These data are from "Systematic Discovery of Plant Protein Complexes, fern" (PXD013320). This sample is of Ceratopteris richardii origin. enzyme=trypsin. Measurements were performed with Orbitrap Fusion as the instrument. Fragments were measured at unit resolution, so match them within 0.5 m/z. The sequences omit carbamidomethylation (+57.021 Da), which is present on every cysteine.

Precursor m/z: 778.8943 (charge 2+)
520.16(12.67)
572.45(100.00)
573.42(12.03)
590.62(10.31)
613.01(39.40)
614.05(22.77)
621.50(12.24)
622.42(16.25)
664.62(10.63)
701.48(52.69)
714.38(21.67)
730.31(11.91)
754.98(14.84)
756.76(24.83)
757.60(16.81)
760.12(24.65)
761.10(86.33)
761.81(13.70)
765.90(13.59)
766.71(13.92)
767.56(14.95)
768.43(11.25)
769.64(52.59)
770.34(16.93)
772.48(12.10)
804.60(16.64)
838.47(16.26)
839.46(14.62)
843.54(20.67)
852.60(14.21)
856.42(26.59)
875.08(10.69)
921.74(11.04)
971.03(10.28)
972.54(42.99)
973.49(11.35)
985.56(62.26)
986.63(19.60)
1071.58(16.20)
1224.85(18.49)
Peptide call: LNEEVEAAEPSQIK
Confidence in the match: 90%
Species: Ceratopteris richardii; Neutral mass: 1555.774 Da; Order not fixed by the main ion series: L1-E4, P10-K14
Fragment ions: y5 (572.45) | b9 (985.56) | y6 (701.48) | parent-H2O²⁺ (769.64) | y9 (972.54) | b8 (856.42) | b6 (714.38) | y8 (843.54) | b9 13C (986.63) | b8-H2O (838.47) | y10 (1071.58) | y7 (772.48) | y5 13C (573.42) | y9 13C (973.49)